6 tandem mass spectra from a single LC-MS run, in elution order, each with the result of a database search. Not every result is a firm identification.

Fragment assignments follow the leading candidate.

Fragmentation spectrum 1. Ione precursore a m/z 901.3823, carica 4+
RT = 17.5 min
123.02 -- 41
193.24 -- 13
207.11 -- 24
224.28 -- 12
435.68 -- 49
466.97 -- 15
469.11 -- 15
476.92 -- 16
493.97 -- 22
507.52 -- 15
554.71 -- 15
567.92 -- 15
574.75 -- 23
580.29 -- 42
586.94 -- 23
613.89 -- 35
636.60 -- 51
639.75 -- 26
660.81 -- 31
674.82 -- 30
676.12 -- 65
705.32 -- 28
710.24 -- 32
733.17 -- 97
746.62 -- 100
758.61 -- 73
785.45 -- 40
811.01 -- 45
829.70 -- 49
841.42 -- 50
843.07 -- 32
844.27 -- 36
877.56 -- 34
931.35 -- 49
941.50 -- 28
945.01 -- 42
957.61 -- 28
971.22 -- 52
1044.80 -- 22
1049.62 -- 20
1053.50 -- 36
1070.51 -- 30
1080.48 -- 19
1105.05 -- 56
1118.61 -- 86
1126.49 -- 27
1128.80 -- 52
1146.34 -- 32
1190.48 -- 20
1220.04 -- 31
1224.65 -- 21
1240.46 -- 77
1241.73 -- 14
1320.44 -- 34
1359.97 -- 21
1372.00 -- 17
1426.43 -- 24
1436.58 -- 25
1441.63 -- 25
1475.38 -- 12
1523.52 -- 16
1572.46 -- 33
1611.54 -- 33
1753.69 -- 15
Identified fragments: none
Best match: no reliable match
Measured neutral mass: 3601.500 Da

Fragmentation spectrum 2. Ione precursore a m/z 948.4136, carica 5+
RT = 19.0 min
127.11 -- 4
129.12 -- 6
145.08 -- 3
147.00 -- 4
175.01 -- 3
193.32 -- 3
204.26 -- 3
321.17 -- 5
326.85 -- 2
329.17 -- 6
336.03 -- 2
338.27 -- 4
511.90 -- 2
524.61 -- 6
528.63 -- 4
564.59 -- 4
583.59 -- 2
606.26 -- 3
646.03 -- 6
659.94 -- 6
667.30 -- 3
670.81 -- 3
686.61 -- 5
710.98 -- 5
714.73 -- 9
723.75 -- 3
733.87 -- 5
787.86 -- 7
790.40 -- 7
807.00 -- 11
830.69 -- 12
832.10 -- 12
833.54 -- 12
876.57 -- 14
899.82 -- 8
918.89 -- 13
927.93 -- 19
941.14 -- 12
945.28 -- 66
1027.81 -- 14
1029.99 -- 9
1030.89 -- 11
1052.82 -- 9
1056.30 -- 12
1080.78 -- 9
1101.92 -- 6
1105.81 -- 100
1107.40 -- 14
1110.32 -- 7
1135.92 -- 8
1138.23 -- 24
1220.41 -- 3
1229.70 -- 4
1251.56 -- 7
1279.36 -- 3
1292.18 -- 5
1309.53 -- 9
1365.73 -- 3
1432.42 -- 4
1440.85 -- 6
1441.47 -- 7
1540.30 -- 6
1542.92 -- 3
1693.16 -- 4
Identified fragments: none
Best match: no confident match
Measured neutral mass: 4737.032 Da

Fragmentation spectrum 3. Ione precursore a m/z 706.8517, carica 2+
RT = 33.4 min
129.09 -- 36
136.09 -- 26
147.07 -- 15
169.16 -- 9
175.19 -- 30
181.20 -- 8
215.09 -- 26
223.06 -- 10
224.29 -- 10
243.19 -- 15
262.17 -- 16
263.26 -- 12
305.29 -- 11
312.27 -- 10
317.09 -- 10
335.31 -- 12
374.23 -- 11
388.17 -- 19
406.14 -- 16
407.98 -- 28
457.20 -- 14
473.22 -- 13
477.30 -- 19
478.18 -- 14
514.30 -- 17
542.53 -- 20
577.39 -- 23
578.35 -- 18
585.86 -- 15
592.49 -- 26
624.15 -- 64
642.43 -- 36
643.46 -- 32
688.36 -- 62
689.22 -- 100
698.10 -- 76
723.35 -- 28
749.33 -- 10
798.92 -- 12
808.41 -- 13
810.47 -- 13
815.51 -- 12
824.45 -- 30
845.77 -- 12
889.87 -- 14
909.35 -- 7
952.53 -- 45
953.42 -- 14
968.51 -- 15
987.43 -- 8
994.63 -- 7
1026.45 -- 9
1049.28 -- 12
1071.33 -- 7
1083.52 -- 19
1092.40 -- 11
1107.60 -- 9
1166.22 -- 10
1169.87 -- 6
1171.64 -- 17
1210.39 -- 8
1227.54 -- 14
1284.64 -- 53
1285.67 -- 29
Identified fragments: y1 +R = 175.19, y5 = 624.15, y6 +V = 723.35, y7 +T = 824.45, y8 +Q = 952.53, y9 +M = 1083.52, y9++ = 542.53, y10++ +S = 585.86, y11 +G = 1227.54, y12 +G = 1284.64, b3 +KGG = 243.19, b2-NH3 = 169.16, b4-H2O = 312.27, a3 = 215.09, precursor-H2O++ = 698.10, y8 M+1 = 953.42, y12 M+1 = 1285.67
Best match: KGGSMQTVSSQFR
Confidence in the match: firm, 99%
Precursor mass error: +0.7 ppm
Measured neutral mass: 1411.689 Da

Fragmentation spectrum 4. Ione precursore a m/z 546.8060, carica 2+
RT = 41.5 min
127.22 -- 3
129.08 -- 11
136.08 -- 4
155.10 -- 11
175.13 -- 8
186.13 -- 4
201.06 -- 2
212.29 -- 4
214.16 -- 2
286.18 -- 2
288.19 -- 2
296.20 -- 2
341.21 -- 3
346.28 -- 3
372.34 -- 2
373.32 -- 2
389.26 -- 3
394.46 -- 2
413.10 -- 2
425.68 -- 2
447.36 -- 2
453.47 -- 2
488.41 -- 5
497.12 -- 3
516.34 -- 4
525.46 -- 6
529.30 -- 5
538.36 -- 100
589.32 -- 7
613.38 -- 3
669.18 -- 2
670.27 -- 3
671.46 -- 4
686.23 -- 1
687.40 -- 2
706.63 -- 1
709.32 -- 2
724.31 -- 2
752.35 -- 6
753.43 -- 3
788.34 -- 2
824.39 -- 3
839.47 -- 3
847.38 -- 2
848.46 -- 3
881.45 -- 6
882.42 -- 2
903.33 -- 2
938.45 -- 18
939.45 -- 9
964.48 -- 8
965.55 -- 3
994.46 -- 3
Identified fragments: y1 +R = 175.13, y2 +I = 288.19, y5 +EAT = 589.32, y8 +FLD = 964.48, y8 M+1 = 965.55
Best match: KFLDEATIR
Confidence in the match: fair, 75%
Measured neutral mass: 1091.597 Da

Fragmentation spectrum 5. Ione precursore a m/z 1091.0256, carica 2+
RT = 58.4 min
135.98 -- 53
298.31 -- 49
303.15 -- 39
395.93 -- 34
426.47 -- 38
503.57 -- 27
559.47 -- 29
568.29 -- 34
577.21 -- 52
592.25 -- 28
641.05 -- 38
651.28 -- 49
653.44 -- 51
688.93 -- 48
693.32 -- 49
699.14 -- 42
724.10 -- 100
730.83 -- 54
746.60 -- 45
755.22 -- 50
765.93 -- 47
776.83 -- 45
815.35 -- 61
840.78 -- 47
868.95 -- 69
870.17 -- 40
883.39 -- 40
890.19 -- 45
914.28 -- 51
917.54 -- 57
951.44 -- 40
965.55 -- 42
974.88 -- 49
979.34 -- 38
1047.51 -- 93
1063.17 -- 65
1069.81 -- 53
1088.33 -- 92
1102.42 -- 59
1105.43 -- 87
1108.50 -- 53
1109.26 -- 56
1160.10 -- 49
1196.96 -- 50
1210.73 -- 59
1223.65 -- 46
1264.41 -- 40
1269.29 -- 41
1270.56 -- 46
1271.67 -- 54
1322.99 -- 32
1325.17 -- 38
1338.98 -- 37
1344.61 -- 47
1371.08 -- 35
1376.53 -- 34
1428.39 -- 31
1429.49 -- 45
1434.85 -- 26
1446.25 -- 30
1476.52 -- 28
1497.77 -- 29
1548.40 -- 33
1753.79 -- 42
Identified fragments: none
Best match: no peptide assigned
Measured neutral mass: 2180.037 Da

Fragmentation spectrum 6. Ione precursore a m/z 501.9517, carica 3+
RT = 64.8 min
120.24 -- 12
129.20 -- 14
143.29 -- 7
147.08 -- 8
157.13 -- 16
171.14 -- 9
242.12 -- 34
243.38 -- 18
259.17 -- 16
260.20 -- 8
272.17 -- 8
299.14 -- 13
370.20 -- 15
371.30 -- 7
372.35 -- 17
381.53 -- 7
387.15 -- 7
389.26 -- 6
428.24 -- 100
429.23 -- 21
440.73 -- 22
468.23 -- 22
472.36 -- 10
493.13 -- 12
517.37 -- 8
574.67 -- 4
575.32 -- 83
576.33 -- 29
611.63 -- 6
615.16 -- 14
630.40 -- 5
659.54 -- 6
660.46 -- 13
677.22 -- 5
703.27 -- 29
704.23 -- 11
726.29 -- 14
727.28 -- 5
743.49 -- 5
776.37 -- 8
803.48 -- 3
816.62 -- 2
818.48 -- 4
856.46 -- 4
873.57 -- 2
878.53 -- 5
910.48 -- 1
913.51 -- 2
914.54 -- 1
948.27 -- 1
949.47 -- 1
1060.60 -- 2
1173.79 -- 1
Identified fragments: none
Best match: no confident match
Measured neutral mass: 1502.833 Da

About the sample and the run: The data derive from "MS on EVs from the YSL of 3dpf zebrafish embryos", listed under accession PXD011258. Material from Danio rerio was analysed. The sample: material: extracellular vesicles. Enzyme: trypsin. Spectra were recorded on LTQ Orbitrap using HCD fragmentation. Fragment masses are of low resolution, good to about 0.5 m/z.